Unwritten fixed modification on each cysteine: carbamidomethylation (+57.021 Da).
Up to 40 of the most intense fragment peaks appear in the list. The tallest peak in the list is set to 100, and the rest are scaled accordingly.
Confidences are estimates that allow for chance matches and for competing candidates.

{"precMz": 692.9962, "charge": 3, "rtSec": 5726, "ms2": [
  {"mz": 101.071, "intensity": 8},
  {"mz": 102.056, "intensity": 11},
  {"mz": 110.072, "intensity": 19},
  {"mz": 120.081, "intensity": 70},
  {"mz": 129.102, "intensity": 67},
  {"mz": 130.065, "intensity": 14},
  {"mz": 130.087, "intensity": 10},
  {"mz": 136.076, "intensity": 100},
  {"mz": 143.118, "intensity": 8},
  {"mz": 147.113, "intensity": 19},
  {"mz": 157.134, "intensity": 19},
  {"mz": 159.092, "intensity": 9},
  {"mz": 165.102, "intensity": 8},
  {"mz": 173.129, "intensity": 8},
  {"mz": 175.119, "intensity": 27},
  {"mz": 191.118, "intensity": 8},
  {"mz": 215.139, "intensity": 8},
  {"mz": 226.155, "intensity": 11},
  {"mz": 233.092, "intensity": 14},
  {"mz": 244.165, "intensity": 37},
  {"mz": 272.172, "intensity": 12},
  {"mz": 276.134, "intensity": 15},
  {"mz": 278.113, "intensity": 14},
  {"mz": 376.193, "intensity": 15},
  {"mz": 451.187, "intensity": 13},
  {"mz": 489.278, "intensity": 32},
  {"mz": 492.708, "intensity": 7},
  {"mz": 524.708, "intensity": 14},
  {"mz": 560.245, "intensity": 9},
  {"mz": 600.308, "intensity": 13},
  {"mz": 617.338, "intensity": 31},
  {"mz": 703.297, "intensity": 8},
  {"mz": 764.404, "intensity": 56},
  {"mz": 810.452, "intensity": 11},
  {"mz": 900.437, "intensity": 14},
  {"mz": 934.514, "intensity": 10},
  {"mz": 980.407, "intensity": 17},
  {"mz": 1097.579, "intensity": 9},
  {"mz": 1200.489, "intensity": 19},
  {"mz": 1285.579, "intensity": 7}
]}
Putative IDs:
* YNAGDRSTDYGIFQINSR, probability 0.99
PTMs: none; Monoisotopic mass: 2075.9661 Da; Precursor mass error: +0.3 ppm; Explained intensity: 56%; Bond coverage: 9 of 17; Source protein: Lysozyme C (LYZ, P61626); Location: 63-80
Matched peaks:
ion	m/z
immonium Y	136.076
immonium F	120.081
y6+	764.404
y4+	489.278
y5+	617.338
y1+	175.119
b11+	1200.489
b9+	980.407
y3+	376.193
int. FQ	276.134
y16++	900.437
b2+	278.113
y5-NH3+	600.308
y8+	934.514
y9+	1097.579
immonium Q	101.071

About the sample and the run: The sample material stems from Homo sapiens. Sample conditions: material: peripheral blood mononuclear cells; treatment: inflammatory stimulation; extract: nuclear proteins; method: Q Exactive LC-MS/MS. The fragments were produced by HCD.